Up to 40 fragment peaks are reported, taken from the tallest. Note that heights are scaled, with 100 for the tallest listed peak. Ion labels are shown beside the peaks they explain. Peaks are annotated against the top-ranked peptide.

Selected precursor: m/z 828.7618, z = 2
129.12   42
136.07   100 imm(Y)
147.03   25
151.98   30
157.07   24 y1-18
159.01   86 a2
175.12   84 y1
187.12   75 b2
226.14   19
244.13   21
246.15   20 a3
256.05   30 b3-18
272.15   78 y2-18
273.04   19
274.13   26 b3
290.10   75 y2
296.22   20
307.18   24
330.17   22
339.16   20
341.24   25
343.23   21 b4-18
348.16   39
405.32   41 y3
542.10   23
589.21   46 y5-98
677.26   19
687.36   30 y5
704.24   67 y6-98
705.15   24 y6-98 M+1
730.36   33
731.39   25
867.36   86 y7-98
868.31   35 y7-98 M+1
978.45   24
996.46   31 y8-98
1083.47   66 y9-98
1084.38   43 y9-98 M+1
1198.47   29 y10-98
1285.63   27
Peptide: DASSDSEYDS[+79.9663]DDDR (99%)
PTMs: phosphorylation on S10
Elemental formula: C59H86N17O37P
Mass error: -1.1 ppm
From protein: Eukaryotic translation initiation factor 5B (Eif5b, Q05D44)
Precursor neutral mass: 1655.509 Da

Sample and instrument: The sample was obtained from Mus musculus. Tandem mass spectra were obtained on Orbitrap Fusion Lumos. Fragment m/z values are accurate only to about 0.5.